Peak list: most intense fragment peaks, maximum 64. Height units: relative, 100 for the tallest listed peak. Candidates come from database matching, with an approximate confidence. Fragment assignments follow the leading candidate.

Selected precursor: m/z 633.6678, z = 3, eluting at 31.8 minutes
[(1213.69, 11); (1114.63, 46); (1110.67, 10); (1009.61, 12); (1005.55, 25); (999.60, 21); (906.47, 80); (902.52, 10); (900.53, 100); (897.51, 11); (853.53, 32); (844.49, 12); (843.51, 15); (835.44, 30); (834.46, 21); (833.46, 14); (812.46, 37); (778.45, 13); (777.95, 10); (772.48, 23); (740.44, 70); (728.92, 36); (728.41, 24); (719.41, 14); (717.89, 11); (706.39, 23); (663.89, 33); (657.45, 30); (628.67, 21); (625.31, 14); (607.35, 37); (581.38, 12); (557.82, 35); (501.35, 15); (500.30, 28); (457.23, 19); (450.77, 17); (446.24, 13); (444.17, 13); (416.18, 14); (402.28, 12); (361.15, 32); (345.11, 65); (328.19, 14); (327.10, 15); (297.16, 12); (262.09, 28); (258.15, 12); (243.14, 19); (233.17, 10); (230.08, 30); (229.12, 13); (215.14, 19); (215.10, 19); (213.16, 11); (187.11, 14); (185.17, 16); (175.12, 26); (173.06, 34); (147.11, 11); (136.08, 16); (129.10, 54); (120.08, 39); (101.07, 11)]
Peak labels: 175.12 y1+, 402.28 y3+, 501.35 y4+, 657.45 y6+, 772.48 y7+, 843.51 y8+, 900.53 y9+, 450.77 y9++, 999.60 y10+, 500.30 y10++, 1114.63 y11+, 557.82 y11++, 1213.69 y12+, 607.35 y12++, 663.89 y13++, 728.41 y14++, 777.95 y15++, 173.06 b2+, 230.08 b3+, 345.11 b4+, 444.17 b5+, 719.41 y14-H2O++, 327.10 b4-H2O+, 416.18 a5+, 185.17 internal LV-CO, 187.11 internal DV-CO, 213.16 internal LV, 215.10 internal DV, 215.14 internal EL-CO, 229.12 internal VE, 243.14 internal EL, 328.19 internal LVD, 457.23 internal DVEL, 728.92 y14++ 13C, 778.45 y15++ 13C
ID: DGGDVELVDVGADGVVKVR - 99%
Molecular formula: C80H135N23O30
Calculated monoisotopic mass: 1897.9745 Da
Mass error: +3.7 ppm
Intensity explained: 56%
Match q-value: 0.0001
From protein: NifU-like domain-containing protein (SAMN02745219_02344, A0A1M6IIW1)
Measured neutral mass: 1897.982 Da
Residues the ladder does not order: D1-G2, G14-V15, K17-V18
Further peaks fit a co-eluting peptide: GVTGVLPNVLAAR (2+), giving 258.15 b3+, 740.44 y7+, 853.53 y8+, 1110.67 y11+

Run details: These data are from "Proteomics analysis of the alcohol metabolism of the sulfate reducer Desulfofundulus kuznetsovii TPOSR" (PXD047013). organism=Desulfofundulus sp. TPOSR. The study asks which enzymes a newly isolated thermophilic sulfate reducer uses to oxidise methanol, since its methyl transferase operon is incomplete. Cells were grown with sulfate and methanol, ethanol or lactate as electron donor, in medium with or without cobalt and vitamin B12, and whole-cell proteomes were compared by label-free quantification. Recorded for this sample: strain: TPOSR (DSM 110707); genome: GCF_011393055.1; material: cells; treatment: lactate (20 mM) as electron donor; time: mid-exponential phase. Proteolysis was carried out with trypsin. Data were collected with HCD fragmentation on Orbitrap Exploris 480.